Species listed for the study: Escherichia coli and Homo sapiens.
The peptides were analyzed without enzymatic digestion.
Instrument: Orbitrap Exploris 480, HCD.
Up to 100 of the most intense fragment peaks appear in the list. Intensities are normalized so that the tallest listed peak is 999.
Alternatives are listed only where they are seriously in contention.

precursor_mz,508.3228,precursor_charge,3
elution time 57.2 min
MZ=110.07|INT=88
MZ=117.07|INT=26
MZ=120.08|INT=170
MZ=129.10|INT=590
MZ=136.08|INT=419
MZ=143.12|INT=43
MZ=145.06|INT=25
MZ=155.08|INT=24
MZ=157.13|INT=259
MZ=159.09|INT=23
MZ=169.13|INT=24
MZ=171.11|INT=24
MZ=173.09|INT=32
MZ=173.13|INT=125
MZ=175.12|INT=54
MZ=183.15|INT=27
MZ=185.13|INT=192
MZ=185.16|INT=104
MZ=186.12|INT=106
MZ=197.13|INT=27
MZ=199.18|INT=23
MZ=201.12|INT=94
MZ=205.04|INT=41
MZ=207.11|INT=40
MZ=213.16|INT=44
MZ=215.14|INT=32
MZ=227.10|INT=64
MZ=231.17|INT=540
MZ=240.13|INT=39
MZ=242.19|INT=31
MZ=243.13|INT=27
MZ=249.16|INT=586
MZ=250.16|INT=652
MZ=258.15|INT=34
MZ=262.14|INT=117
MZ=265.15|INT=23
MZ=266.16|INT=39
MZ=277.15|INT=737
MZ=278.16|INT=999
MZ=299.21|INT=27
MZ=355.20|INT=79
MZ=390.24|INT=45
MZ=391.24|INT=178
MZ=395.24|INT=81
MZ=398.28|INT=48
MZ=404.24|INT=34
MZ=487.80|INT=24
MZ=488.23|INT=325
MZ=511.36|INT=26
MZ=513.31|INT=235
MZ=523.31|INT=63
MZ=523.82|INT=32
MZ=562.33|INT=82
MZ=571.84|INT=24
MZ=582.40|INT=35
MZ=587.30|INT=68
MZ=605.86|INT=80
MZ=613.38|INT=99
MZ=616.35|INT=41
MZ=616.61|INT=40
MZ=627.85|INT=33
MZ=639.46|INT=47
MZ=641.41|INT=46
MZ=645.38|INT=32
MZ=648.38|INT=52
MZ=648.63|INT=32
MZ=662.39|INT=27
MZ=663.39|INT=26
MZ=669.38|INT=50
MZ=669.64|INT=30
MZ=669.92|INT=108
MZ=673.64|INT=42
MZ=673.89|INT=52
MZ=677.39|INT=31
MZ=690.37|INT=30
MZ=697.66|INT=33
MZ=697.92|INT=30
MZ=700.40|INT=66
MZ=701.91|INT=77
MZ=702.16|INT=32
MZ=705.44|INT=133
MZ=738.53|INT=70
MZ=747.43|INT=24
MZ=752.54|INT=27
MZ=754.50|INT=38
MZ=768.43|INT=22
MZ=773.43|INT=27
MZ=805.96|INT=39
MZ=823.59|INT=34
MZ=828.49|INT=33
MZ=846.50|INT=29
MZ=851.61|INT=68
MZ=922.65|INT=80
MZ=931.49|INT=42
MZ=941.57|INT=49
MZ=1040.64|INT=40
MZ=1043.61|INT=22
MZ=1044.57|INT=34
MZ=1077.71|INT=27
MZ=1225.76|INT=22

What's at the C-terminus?
Aspartate (D)

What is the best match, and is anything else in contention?
1) IAIGKVLKLVPEKD [0.99]

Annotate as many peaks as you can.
{"157.13": "a2", "185.13": "b2", "262.14": "y2", "488.23": "y4", "582.40": "b6", "587.30": "y5", "613.38": "y11^2", "669.92": "y12^2", "700.40": "y6", "705.44": "y13^2", "823.59": "b8", "828.49": "y7", "941.57": "y8", "1040.64": "y9", "1225.76": "y11"}

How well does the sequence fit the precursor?
The theoretical m/z is 508.3237, which gives an error of -1.9 ppm.